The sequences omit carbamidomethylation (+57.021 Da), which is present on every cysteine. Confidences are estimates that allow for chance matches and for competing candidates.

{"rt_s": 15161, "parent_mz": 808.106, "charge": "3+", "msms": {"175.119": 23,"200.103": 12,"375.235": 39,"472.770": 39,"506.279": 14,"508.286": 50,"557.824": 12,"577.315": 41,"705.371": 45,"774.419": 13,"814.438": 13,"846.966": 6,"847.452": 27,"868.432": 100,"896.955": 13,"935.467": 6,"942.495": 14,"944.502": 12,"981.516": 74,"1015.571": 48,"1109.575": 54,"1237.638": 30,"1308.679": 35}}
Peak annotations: y1 = 175.119, b2 = 200.103, y3 = 375.235, b9++ = 472.770, y4 = 506.279, b10++ = 508.286, b11++ = 557.824, y5 = 577.315, y6 = 705.371, b7 = 774.419, y7 = 868.432, y8 = 981.516, b10 = 1015.571, y9 = 1109.575, y10 = 1237.638, y11 = 1308.679
Candidate: QAHQPVILGAVAQQLYQAMSLR
Confidence in the match: near certain
Next best: none close
Modifications: none | Formula: C107H176N32O30S | Calculated monoisotopic mass: 2421.2951 Da | Explained intensity: 88% | Bond coverage: 14 of 21 | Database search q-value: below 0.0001 | Protein match: 3-hydroxyisobutyrate dehydrogenase (mmsB, Q88E02) | Protein's organism: Pseudomonas putida | Observed mass: 2421.296 Da | Order not shown by the fragments: Q1-A2, H3-I7, L8-G9, S20-L21

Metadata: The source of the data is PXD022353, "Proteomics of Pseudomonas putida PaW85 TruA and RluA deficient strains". Source species: Pseudomonas putida KT2440. Experimental condition: strain: PaW85 (KT2440 isogenic); material: whole cells; genotype: truA deletion; medium: M9 glucose + casamino acids; time: mid-log phase. The peptides come from proteins digested with trypsin. MS instrument: LTQ Orbitrap XL.